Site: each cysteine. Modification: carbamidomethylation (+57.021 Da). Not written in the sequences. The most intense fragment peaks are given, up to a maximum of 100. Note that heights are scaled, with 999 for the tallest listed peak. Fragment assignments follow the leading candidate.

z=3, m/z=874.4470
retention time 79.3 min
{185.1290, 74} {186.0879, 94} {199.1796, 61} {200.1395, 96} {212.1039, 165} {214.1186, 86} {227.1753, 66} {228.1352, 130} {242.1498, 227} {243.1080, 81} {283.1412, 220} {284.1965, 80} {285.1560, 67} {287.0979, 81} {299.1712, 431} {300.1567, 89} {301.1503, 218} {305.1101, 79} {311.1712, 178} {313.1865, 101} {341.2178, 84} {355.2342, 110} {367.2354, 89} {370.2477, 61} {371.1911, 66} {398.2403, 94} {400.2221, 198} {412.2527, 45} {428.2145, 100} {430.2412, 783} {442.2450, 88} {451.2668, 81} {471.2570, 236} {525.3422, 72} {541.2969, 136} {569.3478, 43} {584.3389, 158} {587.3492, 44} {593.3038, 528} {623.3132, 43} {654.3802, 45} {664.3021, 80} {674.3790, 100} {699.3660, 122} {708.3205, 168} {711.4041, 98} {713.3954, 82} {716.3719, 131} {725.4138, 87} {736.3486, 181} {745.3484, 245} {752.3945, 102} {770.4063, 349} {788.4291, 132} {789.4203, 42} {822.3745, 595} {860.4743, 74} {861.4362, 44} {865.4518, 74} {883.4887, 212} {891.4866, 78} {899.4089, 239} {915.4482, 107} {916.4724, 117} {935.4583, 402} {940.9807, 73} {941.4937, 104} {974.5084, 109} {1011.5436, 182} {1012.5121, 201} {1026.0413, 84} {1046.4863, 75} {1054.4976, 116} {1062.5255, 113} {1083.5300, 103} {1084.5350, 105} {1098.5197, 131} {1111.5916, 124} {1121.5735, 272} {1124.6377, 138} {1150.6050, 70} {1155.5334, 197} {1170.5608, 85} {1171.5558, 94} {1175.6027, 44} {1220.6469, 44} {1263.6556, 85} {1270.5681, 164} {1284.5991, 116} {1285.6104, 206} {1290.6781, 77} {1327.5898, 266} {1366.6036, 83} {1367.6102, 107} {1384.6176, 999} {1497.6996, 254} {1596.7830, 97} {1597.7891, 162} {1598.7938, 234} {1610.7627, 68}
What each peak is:
185.1290,internal AL
199.1796,internal IL-CO
200.1395,internal QV-CO
227.1753,internal IL
228.1352,internal QV
242.1498,internal IQ
283.1412,b3-H2O
284.1965,internal VAL
287.0979,internal GGN[Deamidated]G
299.1712,internal QVA
300.1567,internal ALD
301.1503,b3
313.1865,internal AIQ
341.2178,internal ILGG
355.2342,internal IQI
371.1911,internal ALDA
400.2221,b4
412.2527,internal QVAL
428.2145,internal DAIQ
430.2412,y4
471.2570,b5
584.3389,b6
593.3038,y5
664.3021,y12++
699.3660,b7
752.3945,b8-H2O
770.4063,b8
822.3745,y7
883.4887,b9
935.4583,y8
1011.5436,b10
1098.5197,y9
1124.6377,b11
1155.5334,y10
1270.5681,y11
1327.5898,y12
1366.6036,y13-H2O
1367.6102,y13-H2O iso1
1384.6176,y13
1497.6996,y14
1610.7627,y15
Best match: ATQVALDAIQILGGN[Deamidated]GYINDYPTGR
Probability: 0.99
Could also be: nothing close
Formula: C115H181N31O39
Calculated monoisotopic mass: 2620.3133 Da
Error: +2.2 ppm
Cleavages seen: 18 of 24
Organism: Psylliodes chrysocephalus
Measured neutral mass: 2620.319 Da
Residues whose order the peaks leave open: A1-Q3, N19-D20, P22-R25

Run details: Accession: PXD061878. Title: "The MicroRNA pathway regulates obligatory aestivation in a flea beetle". The sample originates from Psylliodes chrysocephalus. Recorded for this sample: material: whole body, adult females (pool of 4). For digestion, trypsin was used. The mass spectrometer used was Q Exactive, with HCD as the fragmentation method.